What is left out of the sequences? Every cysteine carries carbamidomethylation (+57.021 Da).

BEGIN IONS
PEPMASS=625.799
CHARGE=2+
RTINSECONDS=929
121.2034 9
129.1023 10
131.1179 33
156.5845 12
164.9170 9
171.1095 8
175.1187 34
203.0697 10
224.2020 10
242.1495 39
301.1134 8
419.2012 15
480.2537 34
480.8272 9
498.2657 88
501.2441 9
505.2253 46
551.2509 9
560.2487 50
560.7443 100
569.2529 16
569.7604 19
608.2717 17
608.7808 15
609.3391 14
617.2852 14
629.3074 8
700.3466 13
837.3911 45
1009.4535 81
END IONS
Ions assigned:
175.1187	y1
501.2441	y3
629.3074	y4
700.3466	y5
837.3911	y6
419.2012	y6++
1009.4535	y8
505.2253	y8++
569.2529	y9++
242.1495	b2
551.2509	b5
560.2487	y9-H2O++
560.7443	y9-NH3++
617.2852	p-NH3++
301.1134	int. QGD
Leading candidate: IQGDHAQYYR
ID confidence: 0.99
Elemental formula: C55H79N17O17
Calculated monoisotopic mass: 1249.5840 Da
Matched intensity: 62%
Bond coverage: 7 of 9
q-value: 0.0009
Source protein: 26S proteasome non-ATPase regulatory subunit 13 (PSYICH_LOCUS3380, A0A9P0GA17)
Location: 174-183
Observed mass: 1249.583 Da

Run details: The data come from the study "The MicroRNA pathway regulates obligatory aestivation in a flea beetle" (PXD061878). Sample source (organism): Psylliodes chrysocephalus. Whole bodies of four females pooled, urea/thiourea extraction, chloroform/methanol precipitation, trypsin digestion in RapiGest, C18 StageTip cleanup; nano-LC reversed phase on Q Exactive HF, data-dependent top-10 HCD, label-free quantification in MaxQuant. The sample: material: whole body, adult females (pool of 4). Protein digestion was performed with trypsin. Spectra were acquired by HCD fragmentation.